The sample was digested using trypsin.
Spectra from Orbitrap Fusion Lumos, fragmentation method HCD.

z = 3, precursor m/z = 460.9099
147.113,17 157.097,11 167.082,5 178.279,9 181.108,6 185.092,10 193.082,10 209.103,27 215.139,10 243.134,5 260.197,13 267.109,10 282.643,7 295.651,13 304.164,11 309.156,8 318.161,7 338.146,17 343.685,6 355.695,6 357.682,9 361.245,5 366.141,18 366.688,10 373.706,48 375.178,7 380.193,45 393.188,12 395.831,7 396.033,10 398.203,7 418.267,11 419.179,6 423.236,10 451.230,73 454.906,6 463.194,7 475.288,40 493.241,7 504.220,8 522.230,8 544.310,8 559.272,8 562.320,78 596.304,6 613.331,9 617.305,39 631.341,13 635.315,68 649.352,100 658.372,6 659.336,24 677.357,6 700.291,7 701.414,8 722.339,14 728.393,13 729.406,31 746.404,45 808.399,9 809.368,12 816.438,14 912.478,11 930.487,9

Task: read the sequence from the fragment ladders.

Precursor m/z 460.9099 at 3+ works out to 1379.708 Da neutral mass.

From a start of water plus a proton (19.018), the y ions read from the C-terminal end:
y1 147.113: +128.095 = K
y2 260.197: +113.084 = L/I
y3 361.245: +101.048 = T
y4 418.267: +57.022 = G
y5 475.288: +57.021 = G
y6 562.320: +87.032 = S
y7 649.352: +87.032 = S
y8 746.404: +97.052 = P
y10 930.487: +184.083 = a gap (could be P + S, in either order)
Taking the last y ion from MH+ leaves 450.23 = a stretch that the mass alone does not identify

From the N-terminus, the b series, with one proton (1.007) as its origin:
b2 243.134: +242.127 = a gap (could be E + L/I, or K + N, in either order)
b3 380.193: +137.059 = H
b4 451.230: +71.037 = A
b6 635.315: +184.085 = a gap (could be P + S, in either order)

These singly charged ions give only part of the sequence: [242.127 Da]HA[184.085 Da]PSSGGTLK. Leu and Ile weigh the same, so both are written L.

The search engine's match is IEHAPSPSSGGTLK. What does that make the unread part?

242.127 Da is IE, whose residues add up to 242.127.
184.085 Da is PS, whose residues add up to 184.085.
Peptide mass: 1379.704 Da (calculated).

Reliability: confident
Marked peaks: 147.113: y1, 157.097: internal-PS-CO, 167.082: internal-PS-H2O, 181.108: internal-HA-CO, 185.092: internal-PS, 209.103: internal-HA, 215.139: a2, 243.134: b2, 260.197: y2, 267.109: internal-EH, 309.156: b6-H2O(2+), 318.161: b6(2+), 338.146: internal-EHA, 357.682: b7-H2O(2+), 361.245: y3, 366.688: b7(2+), 373.706: y8(2+), 380.193: b3, 393.188: internal-HAPS, 418.267: y4, 423.236: a4, 451.230: b4, 454.906: parent-H2O(3+), 475.288: y5, 544.310: y6-H2O, 562.320: y6, 617.305: b6-H2O, 631.341: y7-H2O, 635.315: b6, 649.352: y7, 728.393: y8-H2O, 746.404: y8, 912.478: y10-H2O, 930.487: y10